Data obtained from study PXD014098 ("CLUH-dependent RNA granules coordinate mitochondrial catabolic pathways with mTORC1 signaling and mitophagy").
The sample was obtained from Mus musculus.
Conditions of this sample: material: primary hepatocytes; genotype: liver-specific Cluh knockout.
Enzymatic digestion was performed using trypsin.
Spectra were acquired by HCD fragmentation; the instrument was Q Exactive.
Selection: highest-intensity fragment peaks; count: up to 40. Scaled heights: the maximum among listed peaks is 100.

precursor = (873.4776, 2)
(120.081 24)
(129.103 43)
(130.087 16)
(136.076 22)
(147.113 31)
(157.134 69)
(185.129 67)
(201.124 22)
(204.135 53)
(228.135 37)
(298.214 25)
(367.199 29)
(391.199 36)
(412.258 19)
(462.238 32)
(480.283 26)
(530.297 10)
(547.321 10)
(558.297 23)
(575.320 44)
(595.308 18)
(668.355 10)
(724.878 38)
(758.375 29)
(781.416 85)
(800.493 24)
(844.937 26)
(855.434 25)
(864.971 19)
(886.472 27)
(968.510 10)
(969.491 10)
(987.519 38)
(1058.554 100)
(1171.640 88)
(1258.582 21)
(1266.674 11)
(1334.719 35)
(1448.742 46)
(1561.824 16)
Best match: AILNYIATKYDLYGK
Est. probability: 0.99
Modified residues: none; Formula: C83H128N18O23; Calculated mass: 1744.9400 Da; Share of listed intensity explained: 83%; Bonds covered: 13 of 14; Precursor neutral mass: 1744.941 Da; Order not shown by the fragments: A1-I2
Fragment annotation: 147.113 y1, 204.135 y2, 367.199 y3, 480.283 y4, 595.308 y5, 758.375 y6, 886.472 y7, 987.519 y8, 1058.554 y9, 1171.640 y10, 1448.742 y12, 724.878 y12 2+, 1561.824 y13, 781.416 y13 2+, 185.129 b2, 298.214 b3, 412.258 b4, 575.320 b5, 1266.674 b11, 129.103 y1-H2O, 130.087 y1-NH3, 558.297 b5-NH3, 157.134 a2, 864.971 precursor-NH3 2+, 228.135 internal LN, 391.199 internal LNY, 462.238 internal NYIA, 136.076 imm Y